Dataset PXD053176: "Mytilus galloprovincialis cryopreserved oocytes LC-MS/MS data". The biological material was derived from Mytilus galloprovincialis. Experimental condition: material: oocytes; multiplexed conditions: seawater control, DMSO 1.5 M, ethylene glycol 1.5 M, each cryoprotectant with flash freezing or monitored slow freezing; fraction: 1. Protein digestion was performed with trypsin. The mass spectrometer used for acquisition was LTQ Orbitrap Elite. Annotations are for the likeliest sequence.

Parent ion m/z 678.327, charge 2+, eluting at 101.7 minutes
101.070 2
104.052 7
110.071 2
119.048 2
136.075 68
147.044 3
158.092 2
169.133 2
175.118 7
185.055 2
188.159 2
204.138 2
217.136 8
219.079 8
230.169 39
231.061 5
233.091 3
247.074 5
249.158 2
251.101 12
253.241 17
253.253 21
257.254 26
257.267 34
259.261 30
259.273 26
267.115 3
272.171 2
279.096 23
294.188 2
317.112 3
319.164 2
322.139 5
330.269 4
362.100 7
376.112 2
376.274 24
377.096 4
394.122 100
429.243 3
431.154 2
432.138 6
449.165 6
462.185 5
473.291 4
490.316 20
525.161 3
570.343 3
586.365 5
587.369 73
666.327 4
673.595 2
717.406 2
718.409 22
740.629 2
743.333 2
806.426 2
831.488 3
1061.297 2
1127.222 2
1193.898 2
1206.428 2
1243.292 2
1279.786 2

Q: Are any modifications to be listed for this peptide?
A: Yes, specifically a TMT 6/10/11-plex tag on K9.

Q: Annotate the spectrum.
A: 376.274 y1+, 490.316 y2+, 587.369 y3+, 718.409 y4+, 831.488 y5+, 279.096 b2+, 394.122 b3+, 525.161 b4+, 473.291 y2-NH3+, 570.343 y3-NH3+, 376.112 b3-H2O+, 251.101 a2+, 219.079 internal DM-CO, 231.061 internal DD, 247.074 internal DM, 362.100 internal DDM, 104.052 immonium M, 136.075 immonium Y, 230.169 whole tag

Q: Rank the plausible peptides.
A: YDDMIMPNK(tmt) (near certain)

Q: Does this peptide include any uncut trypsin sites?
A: None.

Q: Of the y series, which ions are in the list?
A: y1, y2, y3, y4 and y5.

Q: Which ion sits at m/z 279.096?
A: The peak at m/z 279.096 belongs to b2+, i.e. the first 2 residues (YD), charge 1+.